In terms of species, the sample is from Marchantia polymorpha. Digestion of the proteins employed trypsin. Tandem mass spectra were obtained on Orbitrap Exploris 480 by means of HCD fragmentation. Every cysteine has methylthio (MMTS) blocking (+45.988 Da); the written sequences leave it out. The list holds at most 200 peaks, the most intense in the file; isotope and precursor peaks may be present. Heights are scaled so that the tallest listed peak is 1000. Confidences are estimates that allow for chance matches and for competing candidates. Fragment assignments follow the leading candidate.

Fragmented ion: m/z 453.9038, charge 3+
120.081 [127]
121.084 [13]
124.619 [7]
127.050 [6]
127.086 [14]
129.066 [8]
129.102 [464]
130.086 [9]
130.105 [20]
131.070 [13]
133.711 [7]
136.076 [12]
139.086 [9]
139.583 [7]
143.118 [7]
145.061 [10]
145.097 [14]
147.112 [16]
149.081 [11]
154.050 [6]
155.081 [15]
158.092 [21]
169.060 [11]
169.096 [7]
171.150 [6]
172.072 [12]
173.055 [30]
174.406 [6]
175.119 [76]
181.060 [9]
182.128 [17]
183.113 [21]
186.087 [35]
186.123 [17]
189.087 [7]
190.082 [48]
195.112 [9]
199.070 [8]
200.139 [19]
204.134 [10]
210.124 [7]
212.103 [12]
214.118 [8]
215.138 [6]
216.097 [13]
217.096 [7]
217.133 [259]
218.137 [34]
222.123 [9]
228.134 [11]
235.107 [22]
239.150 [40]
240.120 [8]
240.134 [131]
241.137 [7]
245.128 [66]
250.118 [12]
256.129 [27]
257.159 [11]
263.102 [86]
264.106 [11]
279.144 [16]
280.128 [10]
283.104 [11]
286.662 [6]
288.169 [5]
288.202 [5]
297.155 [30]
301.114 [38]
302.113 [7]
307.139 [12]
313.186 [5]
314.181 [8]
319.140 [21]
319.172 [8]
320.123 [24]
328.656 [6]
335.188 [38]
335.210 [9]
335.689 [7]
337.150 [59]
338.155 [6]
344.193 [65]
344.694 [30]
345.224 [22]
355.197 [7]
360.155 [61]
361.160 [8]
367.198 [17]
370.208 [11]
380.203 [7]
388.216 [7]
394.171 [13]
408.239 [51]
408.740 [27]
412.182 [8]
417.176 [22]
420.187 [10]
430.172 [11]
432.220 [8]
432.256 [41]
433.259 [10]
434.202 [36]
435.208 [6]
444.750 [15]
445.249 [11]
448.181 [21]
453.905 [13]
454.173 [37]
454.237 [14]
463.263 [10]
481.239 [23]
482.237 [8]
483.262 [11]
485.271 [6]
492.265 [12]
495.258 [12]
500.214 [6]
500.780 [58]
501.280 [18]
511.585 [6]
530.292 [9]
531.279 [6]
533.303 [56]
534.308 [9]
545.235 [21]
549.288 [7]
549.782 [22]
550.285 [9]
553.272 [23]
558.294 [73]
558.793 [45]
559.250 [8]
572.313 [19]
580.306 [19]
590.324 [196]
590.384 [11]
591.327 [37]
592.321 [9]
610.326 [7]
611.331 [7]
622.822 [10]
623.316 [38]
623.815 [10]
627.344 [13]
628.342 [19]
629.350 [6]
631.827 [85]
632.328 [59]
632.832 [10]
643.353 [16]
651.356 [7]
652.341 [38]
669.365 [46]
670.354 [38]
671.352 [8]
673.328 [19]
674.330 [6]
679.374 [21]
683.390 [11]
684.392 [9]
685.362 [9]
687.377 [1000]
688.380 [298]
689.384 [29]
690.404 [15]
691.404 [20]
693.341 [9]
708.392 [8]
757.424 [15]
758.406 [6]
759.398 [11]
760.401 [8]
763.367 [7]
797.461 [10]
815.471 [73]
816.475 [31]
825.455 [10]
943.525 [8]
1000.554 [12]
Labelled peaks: immonium F 120.081, immonium F isotope 121.084, SG-H2O internal 127.050, PG-CO internal 127.086, SG internal 145.061, PG internal 155.081, y_1-NH3+ 158.092, DG internal 173.055, y_1+ 175.119, GQ internal 186.087, TS internal 189.087, a_2+ 217.133, a_2+ isotope 218.137, FD-CO internal 235.107, b_2+ 245.128, PGT internal 256.129, QK internal 257.159, FD internal 263.102, FD internal isotope 264.106, y_6-H2O++ 286.662, y_2+ 288.202, DGQ internal 301.114, GQK internal 314.181, FDG internal 320.123, b_6-NH3++ 328.656, y_7-H2O++ 335.188, y_7-H2O++ isotope 335.689, y_7++ 344.193, y_7++ isotope 344.694, y_3+ 345.224, b_3+ 360.155, b_3+ isotope 361.160, y_8++ 408.239, y_8++ isotope 408.740, b_4+ 417.176, y_4+ 432.256, y_4+ isotope 433.259, FDGQ internal 448.181, prec+++ 453.905, prec+++ isotope 454.237, y_9-H2O++ 463.263, y_10-NH3++ 492.265, y_10++ 500.780, y_10++ isotope 501.280, y_5+ 533.303, y_5+ isotope 534.308, b_5+ 545.235, y_11-H2O++ 549.288, y_11-NH3++ 549.782, y_11-NH3++ isotope 550.285, y_11++ 558.294, y_11++ isotope 558.793, y_6-H2O+ 572.313, y_6+ 590.324, y_6+ isotope 591.327, y_12-H2O++ 622.822, y_12-NH3++ 623.316, y_12-NH3++ isotope 623.815, y_12++ 631.827, y_12++ isotope 632.328, y_12++ 2nd isotope 632.832, y_7-H2O+ 669.365, y_7-NH3+ 670.354, y_7-NH3+ isotope 671.352, b_6+ 673.328, b_6+ isotope 674.330, y_7+ 687.377, y_7+ isotope 688.380, y_7+ 2nd isotope 689.384, y_8-H2O+ 797.461, y_8+ 815.471, y_8+ isotope 816.475, y_9+ 943.525, y_10+ 1000.554
Assignment: PFDGQKPGTSGLR (0.99)
Mods: none | Calculated monoisotopic mass: 1358.6943 Da | Share of listed intensity explained: 66% | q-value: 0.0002 | Precursor neutral mass: 1358.690 Da